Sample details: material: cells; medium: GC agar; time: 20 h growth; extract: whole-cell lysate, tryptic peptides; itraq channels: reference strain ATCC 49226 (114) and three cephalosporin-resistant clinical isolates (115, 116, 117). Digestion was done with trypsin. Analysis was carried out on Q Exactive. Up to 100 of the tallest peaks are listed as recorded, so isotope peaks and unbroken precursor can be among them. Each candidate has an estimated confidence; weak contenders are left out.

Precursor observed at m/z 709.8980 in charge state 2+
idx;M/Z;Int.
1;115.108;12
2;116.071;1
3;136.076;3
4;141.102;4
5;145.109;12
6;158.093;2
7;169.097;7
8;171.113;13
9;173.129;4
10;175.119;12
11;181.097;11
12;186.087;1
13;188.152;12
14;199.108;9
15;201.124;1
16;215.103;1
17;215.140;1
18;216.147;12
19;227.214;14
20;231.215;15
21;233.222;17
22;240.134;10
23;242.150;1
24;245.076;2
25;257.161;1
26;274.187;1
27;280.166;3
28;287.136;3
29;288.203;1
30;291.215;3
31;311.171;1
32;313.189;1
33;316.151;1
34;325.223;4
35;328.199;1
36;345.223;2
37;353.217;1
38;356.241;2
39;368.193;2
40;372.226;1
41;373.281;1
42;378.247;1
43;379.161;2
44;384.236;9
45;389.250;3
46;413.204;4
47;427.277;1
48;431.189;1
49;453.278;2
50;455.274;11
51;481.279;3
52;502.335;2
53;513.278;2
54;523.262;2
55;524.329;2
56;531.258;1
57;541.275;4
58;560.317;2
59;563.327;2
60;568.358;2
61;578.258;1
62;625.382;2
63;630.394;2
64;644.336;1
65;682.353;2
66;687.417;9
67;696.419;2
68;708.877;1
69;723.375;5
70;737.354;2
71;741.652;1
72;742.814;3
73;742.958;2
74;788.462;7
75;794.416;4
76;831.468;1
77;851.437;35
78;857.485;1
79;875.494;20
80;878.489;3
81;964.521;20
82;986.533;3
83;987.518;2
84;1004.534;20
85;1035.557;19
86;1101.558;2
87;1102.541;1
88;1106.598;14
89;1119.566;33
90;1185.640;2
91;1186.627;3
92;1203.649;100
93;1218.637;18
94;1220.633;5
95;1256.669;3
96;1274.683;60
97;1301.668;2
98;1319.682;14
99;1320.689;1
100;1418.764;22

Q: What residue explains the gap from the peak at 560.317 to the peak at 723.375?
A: The gap comes to 163.058. The residue that fits is tyrosine (Y), residue mass 163.063.

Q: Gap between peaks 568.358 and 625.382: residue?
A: For a gap of 57.024, the match is glycine (G), with residue mass 57.021.

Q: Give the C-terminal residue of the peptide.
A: Arginine, written R.

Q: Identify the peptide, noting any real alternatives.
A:
  (itraq4)-APAAIGAYSQAVR (0.99)

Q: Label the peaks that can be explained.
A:
- 115.108: reporter
- 136.076: imm(Y)
- 141.102: PA-CO internal
- 145.109: intact tag
- 158.093: y1-NH3
- 169.097: PA internal
- 171.113: IG internal
- 175.119: y1
- 188.152: a1
- 216.147: b1
- 240.134: PAA internal
- 242.150: AIG internal
- 257.161: y2-NH3
- 274.187: y2
- 287.136: SQA internal
- 313.189: AAIG internal
- 328.199: y3-NH3
- 345.223: y3
- 353.217: PAAI internal
- 356.241: a3
- 379.161: YSQ internal
- 384.236: b3
- 427.277: a4
- 455.274: b4
- 481.279: PAAIGA internal
- 560.317: y5
- 568.358: b5
- 625.382: b6
- 696.419: b7
- 723.375: y6
- 794.416: y7
- 851.437: y8
- 964.521: y9
- 1035.557: y10
- 1106.598: y11
- 1185.640: y12-H2O
- 1186.627: y12-NH3
- 1203.649: y12

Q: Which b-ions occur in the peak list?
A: b1, b3, b4, b5, b6 and b7.

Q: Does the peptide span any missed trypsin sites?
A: Missed cleavages: none.

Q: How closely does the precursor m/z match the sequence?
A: m/z calculated: 709.8973. Resulting error: +1.1 ppm.

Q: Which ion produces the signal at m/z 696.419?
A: The annotation at m/z 696.419 is b7, which stands for the first 7 residues (APAAIGA), charge 1+.